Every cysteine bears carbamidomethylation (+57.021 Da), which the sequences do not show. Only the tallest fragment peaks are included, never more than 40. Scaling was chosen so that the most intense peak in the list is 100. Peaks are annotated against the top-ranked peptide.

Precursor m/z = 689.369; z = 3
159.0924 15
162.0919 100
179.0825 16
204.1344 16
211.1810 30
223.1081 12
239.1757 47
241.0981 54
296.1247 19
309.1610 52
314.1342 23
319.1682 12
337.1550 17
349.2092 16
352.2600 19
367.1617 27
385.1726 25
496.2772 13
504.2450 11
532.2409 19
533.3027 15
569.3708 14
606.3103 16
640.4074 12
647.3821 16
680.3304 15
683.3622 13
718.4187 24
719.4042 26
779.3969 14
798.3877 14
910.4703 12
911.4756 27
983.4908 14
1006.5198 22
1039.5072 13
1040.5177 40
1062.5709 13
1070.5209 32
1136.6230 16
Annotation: y2 at 204.1344, y6 at 680.3304, y7 at 779.3969, y9 at 983.4908, y10 at 1070.5209, b2 at 239.1757, b3 at 352.2600, y10-64 at 1006.5198, b6-18 at 647.3821, b7-18 at 718.4187, a2 at 211.1810, prec-18^3 at 683.3622, int PDT-18 at 296.1247, int PDT at 314.1342, int PDTA at 385.1726, int PDTAF at 532.2409
ID: (+26)-VLLPDTAFISGFVM(ox)TLDGK
Assignment confidence: 0.40
Alternatives: something unlisted, probability 0.60

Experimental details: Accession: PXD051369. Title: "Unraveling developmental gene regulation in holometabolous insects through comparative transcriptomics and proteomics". Material from Bombyx mori was analysed. The protease here was trypsin. The instrument was Orbitrap Exploris 480, and the fragmentation method was HCD.